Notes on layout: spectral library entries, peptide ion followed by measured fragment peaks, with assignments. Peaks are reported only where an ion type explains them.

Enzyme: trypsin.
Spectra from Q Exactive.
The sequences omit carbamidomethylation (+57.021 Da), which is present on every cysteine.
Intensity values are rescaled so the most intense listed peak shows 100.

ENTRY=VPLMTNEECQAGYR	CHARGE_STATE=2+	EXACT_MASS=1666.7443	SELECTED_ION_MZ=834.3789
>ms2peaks
136.076 = 43 immonium Y
169.134 = 43 a2
175.119 = 22 y1
183.149 = 51 internal PL-CO
197.128 = 74 b2
211.144 = 70 internal PL
310.213 = 49 b3
342.185 = 31 internal PLM
443.233 = 20 internal PLMT
754.332 = 32 y6
784.846 = 54 y13^2+
883.372 = 42 y7
1012.415 = 33 y8
1126.456 = 65 y9
1227.510 = 100 y10
1358.545 = 74 y11
1471.633 = 73 y12
How sure: near certain